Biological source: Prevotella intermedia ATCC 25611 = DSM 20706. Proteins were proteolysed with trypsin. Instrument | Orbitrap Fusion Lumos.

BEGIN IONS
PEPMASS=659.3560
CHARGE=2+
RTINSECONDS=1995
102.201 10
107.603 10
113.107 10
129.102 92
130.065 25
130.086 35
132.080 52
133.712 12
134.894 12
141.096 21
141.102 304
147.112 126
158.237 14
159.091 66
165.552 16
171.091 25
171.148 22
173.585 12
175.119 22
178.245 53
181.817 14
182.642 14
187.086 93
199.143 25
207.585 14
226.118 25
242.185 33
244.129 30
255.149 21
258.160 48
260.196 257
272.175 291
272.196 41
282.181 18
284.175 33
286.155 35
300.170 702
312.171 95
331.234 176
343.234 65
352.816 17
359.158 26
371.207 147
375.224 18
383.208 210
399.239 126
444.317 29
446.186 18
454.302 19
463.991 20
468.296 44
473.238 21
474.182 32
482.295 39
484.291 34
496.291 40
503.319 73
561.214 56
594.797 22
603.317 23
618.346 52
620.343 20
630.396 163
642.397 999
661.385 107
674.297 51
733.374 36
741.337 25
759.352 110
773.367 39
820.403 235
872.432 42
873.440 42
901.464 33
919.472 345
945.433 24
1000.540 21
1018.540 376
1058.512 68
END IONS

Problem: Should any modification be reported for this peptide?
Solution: No.

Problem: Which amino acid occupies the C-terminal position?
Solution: That is lysine (K).

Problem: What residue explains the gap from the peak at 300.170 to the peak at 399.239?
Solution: The peaks are 99.069 apart, matching valine (V) with residue mass 99.068.

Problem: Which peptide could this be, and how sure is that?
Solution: LWVVSDDKDIK
ID confidence: confident
Other candidates: -

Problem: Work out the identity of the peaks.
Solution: y1-H2O = 129.102, y1-NH3 = 130.086, y1 = 147.112, W immonium = 159.091, internal VV-CO = 171.148, internal VV = 199.143, y2-H2O = 242.185, internal DK = 244.129, internal WV-CO = 258.160, y2 = 260.196, a2 = 272.175, internal WV = 286.155, b2 = 300.170, internal DDK = 359.158, y3 = 375.224, b3 = 399.239, internal SDDK = 446.186, internal DDKD = 474.182, y4 = 503.319, y5 = 618.346, y6 = 733.374, y7 = 820.403, y8-H2O = 901.464, y8 = 919.472, y9 = 1018.540, b9 = 1058.512

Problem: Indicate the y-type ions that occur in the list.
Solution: y1, y2, y3, y4, y5, y6, y7, y8 and y9.

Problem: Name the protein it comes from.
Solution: DUF1015 domain-containing protein (CTM62_02790, A0A2D3L5B7), residues 184 to 194 (not unique: other genes encoding it, 5).

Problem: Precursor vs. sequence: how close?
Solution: m/z (calc) = 659.3561; error = -0.1 ppm.

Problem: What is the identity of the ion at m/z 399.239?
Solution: m/z 399.239 is identified as b3, representing the first 3 residues (LWV), charge 1+.